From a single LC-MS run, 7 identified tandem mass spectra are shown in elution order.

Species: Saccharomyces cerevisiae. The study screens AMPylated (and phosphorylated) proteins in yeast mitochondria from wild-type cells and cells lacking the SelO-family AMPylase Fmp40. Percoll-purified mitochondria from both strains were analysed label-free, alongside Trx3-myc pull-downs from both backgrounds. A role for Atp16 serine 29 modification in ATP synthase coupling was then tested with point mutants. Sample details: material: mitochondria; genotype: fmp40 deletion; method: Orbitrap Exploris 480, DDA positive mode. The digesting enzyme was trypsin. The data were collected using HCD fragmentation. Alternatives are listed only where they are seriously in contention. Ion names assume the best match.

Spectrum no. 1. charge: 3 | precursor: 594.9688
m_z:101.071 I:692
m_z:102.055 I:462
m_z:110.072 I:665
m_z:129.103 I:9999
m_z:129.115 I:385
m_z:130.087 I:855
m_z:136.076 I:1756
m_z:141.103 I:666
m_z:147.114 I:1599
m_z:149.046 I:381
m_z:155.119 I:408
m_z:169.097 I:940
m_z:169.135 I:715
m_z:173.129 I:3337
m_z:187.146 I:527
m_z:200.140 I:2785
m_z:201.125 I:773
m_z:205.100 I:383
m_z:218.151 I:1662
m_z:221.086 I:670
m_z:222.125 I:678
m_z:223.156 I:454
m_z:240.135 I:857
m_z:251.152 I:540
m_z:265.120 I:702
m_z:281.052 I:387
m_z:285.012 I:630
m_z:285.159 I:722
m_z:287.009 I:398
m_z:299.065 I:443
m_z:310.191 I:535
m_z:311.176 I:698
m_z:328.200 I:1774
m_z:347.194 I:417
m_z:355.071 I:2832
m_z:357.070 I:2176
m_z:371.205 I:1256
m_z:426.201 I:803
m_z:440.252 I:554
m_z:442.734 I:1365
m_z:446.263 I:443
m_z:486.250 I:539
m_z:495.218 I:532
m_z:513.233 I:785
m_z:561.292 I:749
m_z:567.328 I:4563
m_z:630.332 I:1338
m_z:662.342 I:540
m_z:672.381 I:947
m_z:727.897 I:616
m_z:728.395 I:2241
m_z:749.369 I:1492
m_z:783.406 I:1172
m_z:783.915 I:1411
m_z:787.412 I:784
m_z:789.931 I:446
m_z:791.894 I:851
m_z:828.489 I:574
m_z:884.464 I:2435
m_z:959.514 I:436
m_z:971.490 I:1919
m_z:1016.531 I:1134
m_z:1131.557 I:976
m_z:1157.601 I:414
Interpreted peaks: 101.07 immonium Q, 129.10 y1-H2O, 129.12 immonium R, 130.09 y1-NH3, 147.11 y1, 173.13 a2, 201.13 b2, 240.14 int PAA, 426.20 int PAAAD, 440.25 b5, 442.73 y8 2+, 486.25 y9 2+, 513.23 int PAAADS, 561.29 y17 3+, 672.38 y6, 787.41 y7, 791.89 y16 2+, 884.46 y8, 971.49 y9, 1157.60 y11
Best match: TVPAAADSVSPDSQRPGK
How sure: 90%

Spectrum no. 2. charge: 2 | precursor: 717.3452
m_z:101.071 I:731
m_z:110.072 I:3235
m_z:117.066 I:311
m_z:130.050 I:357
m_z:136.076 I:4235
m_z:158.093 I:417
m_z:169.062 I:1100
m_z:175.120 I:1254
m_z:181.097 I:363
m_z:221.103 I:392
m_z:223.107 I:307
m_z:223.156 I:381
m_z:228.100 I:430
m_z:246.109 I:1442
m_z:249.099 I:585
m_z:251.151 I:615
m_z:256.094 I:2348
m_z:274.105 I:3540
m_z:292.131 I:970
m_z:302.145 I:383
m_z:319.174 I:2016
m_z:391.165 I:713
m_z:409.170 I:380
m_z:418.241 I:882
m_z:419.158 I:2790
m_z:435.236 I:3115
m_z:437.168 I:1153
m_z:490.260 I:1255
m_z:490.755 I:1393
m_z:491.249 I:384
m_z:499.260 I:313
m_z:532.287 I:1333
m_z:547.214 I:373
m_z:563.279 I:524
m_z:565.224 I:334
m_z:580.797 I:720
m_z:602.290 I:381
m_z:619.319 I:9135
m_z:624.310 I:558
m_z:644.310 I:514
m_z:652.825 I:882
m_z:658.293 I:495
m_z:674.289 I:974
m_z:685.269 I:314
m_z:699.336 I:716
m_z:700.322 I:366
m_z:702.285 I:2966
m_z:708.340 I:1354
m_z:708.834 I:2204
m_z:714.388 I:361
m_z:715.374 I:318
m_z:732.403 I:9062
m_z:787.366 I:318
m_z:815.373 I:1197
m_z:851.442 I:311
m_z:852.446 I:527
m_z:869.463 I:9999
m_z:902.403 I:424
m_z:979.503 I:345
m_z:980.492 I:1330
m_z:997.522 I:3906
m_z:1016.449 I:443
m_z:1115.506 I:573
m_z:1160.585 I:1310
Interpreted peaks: 101.07 immonium Q, 110.07 immonium H, 130.05 b1, 136.08 immonium Y, 158.09 y1-NH3, 169.06 b2-H2O, 175.12 y1, 223.16 int HL-CO, 246.11 a3, 251.15 int HL, 256.09 b3-H2O, 274.11 b3, 292.13 int YQ, 302.15 y3-NH3, 319.17 y3, 409.17 a4, 418.24 y4, 419.16 b4-H2O, 435.24 y8 2+, 437.17 b4, 490.26 y9-H2O 2+, 490.76 y9-NH3 2+, 499.26 y9 2+, 532.29 y5, 547.21 b5-H2O, 565.22 b5, 580.80 y10 2+, 602.29 y6-NH3, 619.32 y6, 624.31 y11 2+, 644.31 y12-NH3 2+, 652.83 y12 2+, 674.29 a6, 702.29 b6, 708.34 parent-H2O 2+, 708.83 parent-NH3 2+, 714.39 y7-H2O, 715.37 y7-NH3, 732.40 y7, 815.37 b7, 869.46 y8, 902.40 b8, 979.50 y9-H2O, 980.49 y9-NH3, 997.52 y9, 1016.45 b9, 1115.51 b10, 1160.59 y10
Best match: [Acetyl]-SGSYQHLSNVGSR
How sure: 99%

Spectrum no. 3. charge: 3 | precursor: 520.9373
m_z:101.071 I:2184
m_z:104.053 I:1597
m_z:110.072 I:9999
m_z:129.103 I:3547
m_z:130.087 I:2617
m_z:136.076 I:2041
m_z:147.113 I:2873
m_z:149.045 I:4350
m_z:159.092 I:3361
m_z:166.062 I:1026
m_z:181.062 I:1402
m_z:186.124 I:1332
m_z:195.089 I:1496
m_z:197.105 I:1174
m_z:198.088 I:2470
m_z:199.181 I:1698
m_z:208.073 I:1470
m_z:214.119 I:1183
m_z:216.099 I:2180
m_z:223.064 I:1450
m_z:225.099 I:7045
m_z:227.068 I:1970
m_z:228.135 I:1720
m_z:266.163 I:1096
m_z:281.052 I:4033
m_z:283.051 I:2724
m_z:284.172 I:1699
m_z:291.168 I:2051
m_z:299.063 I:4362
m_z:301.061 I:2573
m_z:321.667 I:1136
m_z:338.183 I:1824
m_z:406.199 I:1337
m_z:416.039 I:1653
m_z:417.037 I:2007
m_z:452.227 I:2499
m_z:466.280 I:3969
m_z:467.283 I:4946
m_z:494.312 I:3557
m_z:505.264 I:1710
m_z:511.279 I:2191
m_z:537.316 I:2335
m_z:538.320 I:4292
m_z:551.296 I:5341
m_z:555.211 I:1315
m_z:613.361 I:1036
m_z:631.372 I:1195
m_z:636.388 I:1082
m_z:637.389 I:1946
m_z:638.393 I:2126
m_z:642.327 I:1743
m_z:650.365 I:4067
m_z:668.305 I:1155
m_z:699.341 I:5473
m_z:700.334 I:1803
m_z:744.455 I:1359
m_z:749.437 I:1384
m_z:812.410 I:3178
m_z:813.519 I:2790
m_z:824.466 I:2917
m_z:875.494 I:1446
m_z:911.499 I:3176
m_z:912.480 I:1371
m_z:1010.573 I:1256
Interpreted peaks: 101.07 a1, 104.05 immonium M, 110.07 immonium H, 129.10 y1-H2O, 130.09 y1-NH3, 147.11 y1, 216.10 a2, 227.07 b2-NH3, 266.16 y2-H2O, 284.17 y2, 494.31 y4, 555.21 b6-H2O, 631.37 y5, 650.37 y12-H2O 2+, 668.31 b7-H2O, 699.34 b13-NH3 2+, 744.46 y6, 875.49 y7
Best match: QDGGTNLMLHPLHK
How sure: 90%

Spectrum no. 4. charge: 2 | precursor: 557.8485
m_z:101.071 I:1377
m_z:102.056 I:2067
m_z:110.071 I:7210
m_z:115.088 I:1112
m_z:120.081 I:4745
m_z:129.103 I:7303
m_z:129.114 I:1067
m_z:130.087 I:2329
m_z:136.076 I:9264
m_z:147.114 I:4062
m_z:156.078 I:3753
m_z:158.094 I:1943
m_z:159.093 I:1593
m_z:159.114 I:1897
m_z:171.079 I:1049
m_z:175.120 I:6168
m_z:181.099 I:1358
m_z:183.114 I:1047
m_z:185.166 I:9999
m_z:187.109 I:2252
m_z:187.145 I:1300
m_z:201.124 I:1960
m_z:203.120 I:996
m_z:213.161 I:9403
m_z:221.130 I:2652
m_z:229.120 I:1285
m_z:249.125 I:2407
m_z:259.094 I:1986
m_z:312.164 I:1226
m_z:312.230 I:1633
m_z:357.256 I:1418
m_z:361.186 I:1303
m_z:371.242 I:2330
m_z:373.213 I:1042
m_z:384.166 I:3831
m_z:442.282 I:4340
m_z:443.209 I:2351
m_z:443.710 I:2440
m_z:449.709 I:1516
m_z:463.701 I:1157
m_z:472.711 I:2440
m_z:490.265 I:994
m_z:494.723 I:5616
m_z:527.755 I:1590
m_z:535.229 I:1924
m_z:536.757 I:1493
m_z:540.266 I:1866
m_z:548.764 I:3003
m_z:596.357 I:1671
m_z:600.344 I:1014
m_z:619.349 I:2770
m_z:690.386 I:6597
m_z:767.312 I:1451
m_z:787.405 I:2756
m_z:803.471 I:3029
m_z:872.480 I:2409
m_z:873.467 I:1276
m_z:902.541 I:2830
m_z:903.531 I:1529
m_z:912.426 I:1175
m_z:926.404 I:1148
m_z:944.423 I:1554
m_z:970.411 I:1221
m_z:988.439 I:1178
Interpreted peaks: 129.10 y1-H2O, 130.09 y1-NH3, 147.11 y1, 185.17 a2, 187.11 y2-NH3, 213.16 b2, 312.23 b3, 619.35 y7, 690.39 y8, 803.47 y9, 902.54 y10
Best match: VIVIAGTTGVGK
How sure: 90%

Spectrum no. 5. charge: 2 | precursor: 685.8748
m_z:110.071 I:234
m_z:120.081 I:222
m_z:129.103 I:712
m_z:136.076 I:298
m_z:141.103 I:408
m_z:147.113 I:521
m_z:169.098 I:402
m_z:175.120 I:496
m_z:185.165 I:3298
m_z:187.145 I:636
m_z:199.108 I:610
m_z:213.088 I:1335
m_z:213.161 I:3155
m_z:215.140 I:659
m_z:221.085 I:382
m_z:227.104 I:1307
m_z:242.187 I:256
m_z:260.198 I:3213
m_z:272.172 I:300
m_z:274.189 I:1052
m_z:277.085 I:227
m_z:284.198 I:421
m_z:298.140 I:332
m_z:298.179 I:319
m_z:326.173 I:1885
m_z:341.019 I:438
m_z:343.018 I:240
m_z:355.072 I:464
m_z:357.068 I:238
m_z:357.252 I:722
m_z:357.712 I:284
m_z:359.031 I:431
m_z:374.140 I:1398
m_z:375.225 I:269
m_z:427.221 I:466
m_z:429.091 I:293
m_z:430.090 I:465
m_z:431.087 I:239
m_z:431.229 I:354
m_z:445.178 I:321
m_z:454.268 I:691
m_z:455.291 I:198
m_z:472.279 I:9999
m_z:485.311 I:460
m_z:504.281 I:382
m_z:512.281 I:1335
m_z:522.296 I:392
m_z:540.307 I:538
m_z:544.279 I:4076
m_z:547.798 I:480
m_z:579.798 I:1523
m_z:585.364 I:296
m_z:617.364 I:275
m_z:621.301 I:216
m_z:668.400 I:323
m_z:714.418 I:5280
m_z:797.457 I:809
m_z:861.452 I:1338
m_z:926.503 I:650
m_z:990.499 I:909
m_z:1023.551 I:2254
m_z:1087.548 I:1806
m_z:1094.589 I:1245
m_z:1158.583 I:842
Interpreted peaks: 175.12 y1, 185.17 a2, 213.16 b2, 274.19 y2, 284.20 b3, 298.14 int APE, 357.71 y6 2+, 374.14 int PEM[Oxidation], 431.23 y7 2+, 445.18 int APEM[Oxidation], 504.28 y4, 512.28 y9-CH4SO 2+, 540.31 int PLTEV, 544.28 y9 2+, 547.80 y10-CH4SO 2+, 579.80 y10 2+, 617.36 y5, 714.42 y6, 797.46 y7-CH4SO, 861.45 y7, 926.50 y8-CH4SO, 990.50 y8, 1023.55 y9-CH4SO, 1087.55 y9, 1094.59 y10-CH4SO, 1158.58 y10
Best match: LVAPEM[Oxidation]PLTEVR
How sure: 99%

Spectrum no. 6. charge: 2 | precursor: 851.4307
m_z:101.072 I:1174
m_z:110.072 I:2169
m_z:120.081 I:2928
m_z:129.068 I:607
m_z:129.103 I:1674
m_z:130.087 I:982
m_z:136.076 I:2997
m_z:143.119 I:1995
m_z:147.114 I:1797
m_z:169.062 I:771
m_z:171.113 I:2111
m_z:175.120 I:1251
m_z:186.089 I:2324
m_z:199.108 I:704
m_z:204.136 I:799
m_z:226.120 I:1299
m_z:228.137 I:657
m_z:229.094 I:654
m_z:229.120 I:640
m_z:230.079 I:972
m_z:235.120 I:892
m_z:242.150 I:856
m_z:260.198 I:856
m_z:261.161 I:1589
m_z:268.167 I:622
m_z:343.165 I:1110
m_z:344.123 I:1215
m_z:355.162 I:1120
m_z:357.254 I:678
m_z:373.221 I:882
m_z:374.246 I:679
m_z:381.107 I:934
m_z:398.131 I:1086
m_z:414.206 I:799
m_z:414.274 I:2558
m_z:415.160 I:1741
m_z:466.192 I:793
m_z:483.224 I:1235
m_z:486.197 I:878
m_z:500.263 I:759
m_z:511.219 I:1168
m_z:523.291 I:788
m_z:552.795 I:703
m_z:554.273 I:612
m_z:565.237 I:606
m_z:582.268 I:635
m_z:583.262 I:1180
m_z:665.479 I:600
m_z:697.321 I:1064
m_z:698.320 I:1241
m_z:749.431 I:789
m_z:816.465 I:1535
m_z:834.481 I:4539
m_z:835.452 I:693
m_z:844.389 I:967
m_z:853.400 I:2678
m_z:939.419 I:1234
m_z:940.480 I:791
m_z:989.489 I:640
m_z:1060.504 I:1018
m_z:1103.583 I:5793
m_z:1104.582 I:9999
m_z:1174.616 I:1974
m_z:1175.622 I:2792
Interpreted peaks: 101.07 immonium Q, 120.08 immonium F, 129.10 y1-H2O, 130.09 y1-NH3, 147.11 y1, 169.06 b2-NH3, 186.09 b2, 260.20 y2, 343.17 int NDL, 344.12 int NND, 355.16 int PQE, 398.13 b4-NH3, 415.16 b4, 511.22 b5-NH3, 697.32 int PQENLD, 749.43 y6, 1103.58 y9, 1174.62 y10, 1175.62 y10 13C
Best match: ANNDLAPQENLDFIK
How sure: 99%

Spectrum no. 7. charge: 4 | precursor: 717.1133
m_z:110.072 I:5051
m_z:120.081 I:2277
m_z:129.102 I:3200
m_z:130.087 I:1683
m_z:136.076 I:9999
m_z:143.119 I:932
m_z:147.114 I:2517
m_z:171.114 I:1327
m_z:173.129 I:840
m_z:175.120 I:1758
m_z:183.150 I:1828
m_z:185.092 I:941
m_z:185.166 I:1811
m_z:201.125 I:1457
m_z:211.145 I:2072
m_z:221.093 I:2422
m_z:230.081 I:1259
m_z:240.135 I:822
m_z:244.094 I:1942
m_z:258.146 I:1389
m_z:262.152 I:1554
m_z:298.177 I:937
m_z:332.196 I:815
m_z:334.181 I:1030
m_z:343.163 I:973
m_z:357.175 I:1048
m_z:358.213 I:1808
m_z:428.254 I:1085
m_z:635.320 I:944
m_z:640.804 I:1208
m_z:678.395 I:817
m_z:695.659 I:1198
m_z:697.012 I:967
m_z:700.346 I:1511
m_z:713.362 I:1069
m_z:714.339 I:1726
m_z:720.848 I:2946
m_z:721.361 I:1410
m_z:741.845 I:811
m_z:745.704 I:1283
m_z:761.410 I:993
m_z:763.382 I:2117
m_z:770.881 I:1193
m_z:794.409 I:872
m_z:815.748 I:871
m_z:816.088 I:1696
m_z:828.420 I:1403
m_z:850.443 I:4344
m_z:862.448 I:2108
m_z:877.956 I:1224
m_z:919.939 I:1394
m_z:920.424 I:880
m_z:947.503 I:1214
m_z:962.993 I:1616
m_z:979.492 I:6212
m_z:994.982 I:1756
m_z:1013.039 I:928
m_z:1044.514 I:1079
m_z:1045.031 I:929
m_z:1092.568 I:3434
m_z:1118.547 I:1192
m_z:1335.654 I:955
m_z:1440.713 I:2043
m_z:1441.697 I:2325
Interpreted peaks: 110.07 immonium H, 120.08 immonium F, 136.08 immonium Y, 175.12 y1, 221.09 b2, 240.14 int GIS-H2O, 258.15 int GIS, 262.15 y2, 298.18 int ISP, 334.18 b3, 358.21 int PLF, 635.32 y5, 720.85 y12 2+, 745.70 y19 3+, 763.38 y6, 815.75 y21 3+, 816.09 y21 3+ 13C, 828.42 y14 2+, 862.45 y7, 877.96 y15 2+, 994.98 y17 2+, 1044.51 y18 2+, 1440.71 y12
Best match: YGISPLFVSM[Oxidation]VSKPSEQHVQIMESR
How sure: 99%